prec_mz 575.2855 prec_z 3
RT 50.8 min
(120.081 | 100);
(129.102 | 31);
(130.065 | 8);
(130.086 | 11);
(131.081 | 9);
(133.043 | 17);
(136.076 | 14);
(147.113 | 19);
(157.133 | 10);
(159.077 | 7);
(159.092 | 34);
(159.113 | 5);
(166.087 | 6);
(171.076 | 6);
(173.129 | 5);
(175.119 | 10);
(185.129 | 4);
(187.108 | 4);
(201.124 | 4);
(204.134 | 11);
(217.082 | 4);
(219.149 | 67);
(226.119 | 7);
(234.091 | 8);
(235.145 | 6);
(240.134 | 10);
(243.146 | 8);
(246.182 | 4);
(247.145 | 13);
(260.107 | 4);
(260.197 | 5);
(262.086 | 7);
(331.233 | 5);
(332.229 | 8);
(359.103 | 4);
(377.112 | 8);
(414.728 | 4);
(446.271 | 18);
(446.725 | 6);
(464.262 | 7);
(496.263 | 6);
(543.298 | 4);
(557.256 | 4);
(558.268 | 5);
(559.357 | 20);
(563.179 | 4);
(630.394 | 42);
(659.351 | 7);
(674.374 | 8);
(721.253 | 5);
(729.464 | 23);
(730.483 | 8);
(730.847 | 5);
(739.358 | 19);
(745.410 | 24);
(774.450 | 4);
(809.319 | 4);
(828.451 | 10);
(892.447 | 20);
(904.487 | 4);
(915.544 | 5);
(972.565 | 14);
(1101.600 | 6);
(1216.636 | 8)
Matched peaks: {"immonium F": 120.08, "y1-H2O": 129.10, "y1-NH3": 130.09, "immonium C(cam)": 133.04, "y1": 147.11, "int(AL-CO)": 157.13, "immonium W": 159.09, "int(AL)": 185.13, "y2-NH3": 187.11, "y2": 204.13, "int(TD)": 217.08, "a2": 219.15, "int(C[+57.0215]T-CO)": 234.09, "int(NK)": 243.15, "b2": 247.15, "int(VC[+57.0215])": 260.11, "int(C[+57.0215]T)": 262.09, "y3": 332.23, "int(C[+57.0215]TD-H2O)": 359.10, "int(C[+57.0215]TD)": 377.11, "y4": 446.27, "y5": 559.36, "y6": 630.39, "y12²⁺": 659.35, "y7": 729.46, "y13-NH3²⁺": 730.85, "y13²⁺": 739.36, "b7": 809.32, "y8": 915.54, "y9": 972.57, "y10": 1101.60, "y11": 1216.64}
Call: FVC[+57.0215]TDEGWVALNKGK
Reliability: 99%
Modified residues: carbamidomethylation on C3
Theoretical neutral mass: 1722.8399 Da
Intensity explained: 70%
Bonds covered: 13 of 14
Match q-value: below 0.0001
Likely also present: ASVM[+15.9949]ADIDALK (2+), giving b2 159.08, y2 260.20, y3 331.23, y6 674.37, y7 745.41, y8 892.45

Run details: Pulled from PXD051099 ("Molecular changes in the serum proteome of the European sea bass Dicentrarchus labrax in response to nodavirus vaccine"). The sample derives from Dicentrarchus labrax. Sample conditions: material: blood serum. The enzyme used for digestion was trypsin. Acquired on Orbitrap Exploris 480.